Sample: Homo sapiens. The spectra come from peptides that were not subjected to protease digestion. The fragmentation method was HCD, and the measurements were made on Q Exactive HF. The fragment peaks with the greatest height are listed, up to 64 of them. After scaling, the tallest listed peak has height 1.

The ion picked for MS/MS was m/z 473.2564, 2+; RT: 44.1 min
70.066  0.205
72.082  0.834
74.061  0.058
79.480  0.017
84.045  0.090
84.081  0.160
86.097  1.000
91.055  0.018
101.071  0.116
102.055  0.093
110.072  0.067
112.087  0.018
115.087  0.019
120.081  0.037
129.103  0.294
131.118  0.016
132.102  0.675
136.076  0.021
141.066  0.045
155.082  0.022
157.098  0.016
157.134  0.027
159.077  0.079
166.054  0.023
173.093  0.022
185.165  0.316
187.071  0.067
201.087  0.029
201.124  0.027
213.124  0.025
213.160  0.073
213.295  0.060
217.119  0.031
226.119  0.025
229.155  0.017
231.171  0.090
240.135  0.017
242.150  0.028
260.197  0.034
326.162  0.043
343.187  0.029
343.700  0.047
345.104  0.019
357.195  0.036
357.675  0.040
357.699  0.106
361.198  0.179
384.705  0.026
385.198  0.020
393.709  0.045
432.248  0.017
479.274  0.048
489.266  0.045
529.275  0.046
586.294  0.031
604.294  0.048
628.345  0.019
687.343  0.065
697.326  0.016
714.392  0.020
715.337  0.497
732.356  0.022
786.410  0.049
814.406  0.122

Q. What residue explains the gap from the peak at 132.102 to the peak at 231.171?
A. The interval measures 99.069 and matches valine (V), residue mass 99.068.

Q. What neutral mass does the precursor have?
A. Applying (m/z − 1.00728) × 2 yields 944.498 Da.

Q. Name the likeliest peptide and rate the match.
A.
  GEVRGSEVL (0.95)

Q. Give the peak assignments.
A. 72.082 [Imm-V] | 84.045 [Imm-E-H2O] | 86.097 [Imm-L/I] | 102.055 [Imm-E] | 112.087 [Imm-R-NH3] | 132.102 [y1] | 159.077 [a2] | 187.071 [b2] | 213.160 [y2-H2O] | 231.171 [y2] | 586.294 [b6] | 687.343 [a7] | 697.326 [b7-H2O] | 715.337 [b7] | 786.410 [a8] | 814.406 [b8]

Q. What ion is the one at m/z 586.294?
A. You are looking at b6 at m/z 586.294, which corresponds to the first 6 residues (GEVRGS), charge 1+.

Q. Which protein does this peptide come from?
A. Polycomb protein SCMH1 (SCMH1, Q96GD3), residues 190 to 198.